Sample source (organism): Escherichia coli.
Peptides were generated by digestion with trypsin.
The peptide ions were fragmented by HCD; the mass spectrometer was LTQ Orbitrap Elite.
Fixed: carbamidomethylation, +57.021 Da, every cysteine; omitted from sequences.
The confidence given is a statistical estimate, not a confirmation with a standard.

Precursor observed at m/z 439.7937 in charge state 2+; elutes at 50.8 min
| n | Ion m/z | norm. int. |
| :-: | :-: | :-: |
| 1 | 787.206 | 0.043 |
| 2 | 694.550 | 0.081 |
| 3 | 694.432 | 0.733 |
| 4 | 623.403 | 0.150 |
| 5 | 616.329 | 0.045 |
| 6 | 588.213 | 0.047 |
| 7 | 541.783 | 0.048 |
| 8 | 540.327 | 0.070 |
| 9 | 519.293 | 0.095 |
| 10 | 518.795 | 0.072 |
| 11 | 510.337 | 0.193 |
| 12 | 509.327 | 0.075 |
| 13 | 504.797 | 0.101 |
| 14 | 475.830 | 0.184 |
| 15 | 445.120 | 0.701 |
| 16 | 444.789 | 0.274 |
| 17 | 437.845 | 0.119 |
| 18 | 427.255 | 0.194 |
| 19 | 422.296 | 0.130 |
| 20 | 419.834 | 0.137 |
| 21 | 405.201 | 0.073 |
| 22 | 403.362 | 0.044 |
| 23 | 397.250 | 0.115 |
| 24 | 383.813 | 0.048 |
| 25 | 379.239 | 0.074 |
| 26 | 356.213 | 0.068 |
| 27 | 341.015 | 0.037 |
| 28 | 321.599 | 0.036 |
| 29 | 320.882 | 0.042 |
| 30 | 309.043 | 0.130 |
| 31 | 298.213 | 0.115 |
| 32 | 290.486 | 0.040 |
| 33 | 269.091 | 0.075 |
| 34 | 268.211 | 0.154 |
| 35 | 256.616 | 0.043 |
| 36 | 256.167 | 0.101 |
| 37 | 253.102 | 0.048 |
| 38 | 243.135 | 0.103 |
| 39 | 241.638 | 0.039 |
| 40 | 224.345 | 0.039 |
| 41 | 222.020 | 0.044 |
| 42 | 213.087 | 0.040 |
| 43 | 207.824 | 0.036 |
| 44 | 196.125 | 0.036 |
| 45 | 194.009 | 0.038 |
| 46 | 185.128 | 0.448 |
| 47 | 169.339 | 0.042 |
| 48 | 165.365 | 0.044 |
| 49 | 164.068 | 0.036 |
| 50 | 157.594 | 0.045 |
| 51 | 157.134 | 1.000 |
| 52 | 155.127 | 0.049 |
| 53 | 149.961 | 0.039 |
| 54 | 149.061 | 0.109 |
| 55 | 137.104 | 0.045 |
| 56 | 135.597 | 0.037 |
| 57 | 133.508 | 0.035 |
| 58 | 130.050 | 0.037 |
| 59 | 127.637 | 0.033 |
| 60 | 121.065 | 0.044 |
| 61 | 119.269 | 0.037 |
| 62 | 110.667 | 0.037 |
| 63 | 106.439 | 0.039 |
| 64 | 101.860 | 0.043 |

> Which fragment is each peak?
155.127 y1 +K[+8.0142]
268.211 y2 +L
397.250 y3 +E
510.337 y4 +I
185.128 b2 +AI
256.167 b3 +A
379.239 y3-H2O
157.134 a2
243.135 internal-IE
298.213 internal-IAL
356.213 internal-LIE
427.255 internal-ALIE

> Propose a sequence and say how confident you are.
AIALIELK[+8.0142]
Match probability: 99%

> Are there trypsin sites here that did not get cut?
No.

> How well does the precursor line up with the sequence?
The deviation from the calculated m/z of 439.7937 is 0.0 ppm.

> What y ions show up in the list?
y1, y2, y3 and y4.

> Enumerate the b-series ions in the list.
b2 and b3.